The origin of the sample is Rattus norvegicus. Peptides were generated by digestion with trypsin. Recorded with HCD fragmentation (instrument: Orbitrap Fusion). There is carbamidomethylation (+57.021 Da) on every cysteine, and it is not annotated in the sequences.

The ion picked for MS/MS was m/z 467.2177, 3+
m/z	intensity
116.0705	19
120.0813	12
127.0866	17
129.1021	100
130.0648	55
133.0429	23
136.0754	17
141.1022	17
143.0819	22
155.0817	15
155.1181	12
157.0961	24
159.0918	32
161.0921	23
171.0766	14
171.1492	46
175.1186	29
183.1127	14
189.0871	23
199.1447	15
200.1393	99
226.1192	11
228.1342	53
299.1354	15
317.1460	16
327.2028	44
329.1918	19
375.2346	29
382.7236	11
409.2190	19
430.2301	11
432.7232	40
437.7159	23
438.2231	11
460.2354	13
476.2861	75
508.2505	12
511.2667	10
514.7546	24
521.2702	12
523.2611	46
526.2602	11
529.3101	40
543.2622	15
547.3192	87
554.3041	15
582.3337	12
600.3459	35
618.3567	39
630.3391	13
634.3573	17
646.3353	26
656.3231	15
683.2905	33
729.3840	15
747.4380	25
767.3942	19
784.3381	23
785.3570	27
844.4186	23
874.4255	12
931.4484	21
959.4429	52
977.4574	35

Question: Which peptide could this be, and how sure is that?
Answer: STQIWTCNSFR (confidence 99%)

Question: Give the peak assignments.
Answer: {"523.2611": "y4", "683.2905": "y5", "159.0918": "imm(W)", "175.1186": "y1", "161.0921": "a2", "189.0871": "b2", "784.3381": "y6", "133.0429": "imm(C(cam))", "409.2190": "y3", "317.1460": "b3", "299.1354": "b3-H2O", "171.0766": "b2-H2O", "120.0813": "imm(F)", "430.2301": "b4"}
Probably co-isolated: GVSAGPGPMGLM(ox)GPR, 3+, precursor 467.23. Ions: b2 157.0961, y3 329.1918, b7 526.2602, y6 646.3353, y8 874.4255, y9 931.4484